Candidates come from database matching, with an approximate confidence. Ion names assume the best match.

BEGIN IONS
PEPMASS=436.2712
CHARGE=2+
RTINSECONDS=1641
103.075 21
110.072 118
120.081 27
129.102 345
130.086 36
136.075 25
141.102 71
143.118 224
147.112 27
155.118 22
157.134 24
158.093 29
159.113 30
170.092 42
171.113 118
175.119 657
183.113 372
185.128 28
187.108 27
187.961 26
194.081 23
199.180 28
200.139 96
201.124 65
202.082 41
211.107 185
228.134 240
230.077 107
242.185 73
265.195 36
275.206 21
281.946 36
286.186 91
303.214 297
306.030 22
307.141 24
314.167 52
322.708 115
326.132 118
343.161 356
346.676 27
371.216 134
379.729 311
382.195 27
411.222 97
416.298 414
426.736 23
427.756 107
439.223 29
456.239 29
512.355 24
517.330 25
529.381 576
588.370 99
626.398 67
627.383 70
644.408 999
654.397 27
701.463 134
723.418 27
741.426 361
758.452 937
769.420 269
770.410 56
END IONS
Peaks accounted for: 644.408 = y5, 758.452 = y6, 175.119 = y1, 529.381 = y4, 416.298 = y3, 741.426 = y6-NH3, 343.161 = b3, 379.729 = y6^2+, 303.214 = y2, 228.134 = b2, 211.107 = b2-NH3, 371.216 = y6-NH3^2+, 326.132 = b3-NH3, 322.708 = y5^2+, 230.077 = internal-ND, 427.756 = prec-NH3^2+, 200.139 = a2, 286.186 = y2-NH3, 242.185 = internal-IK, 627.383 = y5-NH3, 626.398 = y5-H2O, 202.082 = internal-ND-CO, 265.195 = y4^2+, 158.093 = y1-NH3, 439.223 = b4-NH3, 512.355 = y4-NH3
Best hit: LNDLIKR 0.99
Modified residues: none
Calculated monoisotopic mass: 870.5287 Da
Error: -1.0 ppm
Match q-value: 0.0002
Precursor neutral mass: 870.528 Da

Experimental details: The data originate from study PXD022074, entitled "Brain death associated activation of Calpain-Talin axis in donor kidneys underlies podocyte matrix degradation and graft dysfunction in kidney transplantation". The sample under study is from Homo sapiens. Recorded for this sample: run type: fraction series; material: kidney cortex biopsy, pooled; fraction: gel slice 12. Digestion: trypsin. Instrument for these spectra: Q Exactive HF.